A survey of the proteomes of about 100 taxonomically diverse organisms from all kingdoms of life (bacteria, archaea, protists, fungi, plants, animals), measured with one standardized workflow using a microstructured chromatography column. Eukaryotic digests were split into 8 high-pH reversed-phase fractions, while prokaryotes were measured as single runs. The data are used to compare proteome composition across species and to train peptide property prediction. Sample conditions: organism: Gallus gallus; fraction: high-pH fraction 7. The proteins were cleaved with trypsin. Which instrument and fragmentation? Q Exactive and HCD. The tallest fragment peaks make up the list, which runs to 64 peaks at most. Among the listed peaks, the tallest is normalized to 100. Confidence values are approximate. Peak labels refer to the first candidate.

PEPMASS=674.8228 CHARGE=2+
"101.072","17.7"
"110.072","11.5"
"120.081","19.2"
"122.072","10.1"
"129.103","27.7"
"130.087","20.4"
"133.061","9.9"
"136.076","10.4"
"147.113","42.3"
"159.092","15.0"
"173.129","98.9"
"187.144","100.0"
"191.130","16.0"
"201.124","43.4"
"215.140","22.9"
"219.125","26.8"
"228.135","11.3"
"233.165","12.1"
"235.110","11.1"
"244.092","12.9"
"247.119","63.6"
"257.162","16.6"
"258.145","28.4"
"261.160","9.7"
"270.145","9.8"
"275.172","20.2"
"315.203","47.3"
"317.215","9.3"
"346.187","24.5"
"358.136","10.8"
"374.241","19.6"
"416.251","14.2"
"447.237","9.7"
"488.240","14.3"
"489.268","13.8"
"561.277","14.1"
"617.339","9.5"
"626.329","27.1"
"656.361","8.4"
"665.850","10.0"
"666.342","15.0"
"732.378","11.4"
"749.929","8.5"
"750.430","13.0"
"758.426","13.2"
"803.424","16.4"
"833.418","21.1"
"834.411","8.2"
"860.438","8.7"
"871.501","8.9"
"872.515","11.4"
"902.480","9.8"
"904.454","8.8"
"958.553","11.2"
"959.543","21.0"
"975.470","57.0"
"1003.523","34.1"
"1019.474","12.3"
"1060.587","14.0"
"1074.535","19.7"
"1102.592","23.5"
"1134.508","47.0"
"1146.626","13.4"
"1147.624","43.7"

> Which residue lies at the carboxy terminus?
K, lysine.

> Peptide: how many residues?
It has 12 residues.

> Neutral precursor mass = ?
1347.631 Da. Working: subtract the proton mass 1.00728 from the m/z, then multiply by 2.

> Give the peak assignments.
{"y1": 147.11, "y3": 317.22, "y5": 617.34, "y6": 732.38, "y7": 833.42, "y8": 904.45, "y9": 1019.47, "y10": 1134.51, "b2": 215.14, "y1-H2O": 129.10, "y1-NH3": 130.09, "a2": 187.14, "W immonium": 159.09}

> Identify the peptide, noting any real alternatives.
TLDDATDNWGIK
Posterior probability: 99%
Runners-up: none in contention